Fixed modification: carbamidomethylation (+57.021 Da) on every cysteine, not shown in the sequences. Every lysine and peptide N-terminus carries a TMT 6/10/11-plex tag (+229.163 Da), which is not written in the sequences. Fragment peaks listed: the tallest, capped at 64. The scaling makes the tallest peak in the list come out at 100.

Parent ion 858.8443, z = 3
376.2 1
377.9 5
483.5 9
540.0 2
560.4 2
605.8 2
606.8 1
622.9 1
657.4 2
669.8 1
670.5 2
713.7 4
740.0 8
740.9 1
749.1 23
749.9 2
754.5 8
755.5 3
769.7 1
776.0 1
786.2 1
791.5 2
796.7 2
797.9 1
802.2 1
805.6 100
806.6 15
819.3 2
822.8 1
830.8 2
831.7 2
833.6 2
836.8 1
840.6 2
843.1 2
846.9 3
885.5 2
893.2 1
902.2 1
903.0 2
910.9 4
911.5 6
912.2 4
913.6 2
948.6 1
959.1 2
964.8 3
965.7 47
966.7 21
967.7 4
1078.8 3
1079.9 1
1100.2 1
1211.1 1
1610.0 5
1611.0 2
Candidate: KPSAAPEAGASALPNPPALK, almost certain
Molecular formula: C108[13C]12H199N26[15N]3O32
Calculated monoisotopic mass: 2573.5150 Da
Error: -1.5 ppm
Observed mass: 2573.511 Da
Ions assigned:
805.6  b13^2
965.7  y7
749.1  b12^2
966.7  y7 iso1
483.5  y7^2
740.0  b12-H2O^2
1610.0  b13
377.9  y5^2
713.7  b11^2
1078.8  y8
657.4  y4
560.4  y3
540.0  y8^2
1611.0  b13 iso1
1079.9  y8 iso1

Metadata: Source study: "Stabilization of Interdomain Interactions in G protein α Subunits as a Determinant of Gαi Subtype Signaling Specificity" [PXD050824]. In terms of species, the sample is from Homo sapiens. Protease: trypsin. The measurements used Orbitrap Fusion as the mass spectrometer and CID for fragmentation. Fragments were measured at unit resolution, so match them within 0.5 m/z.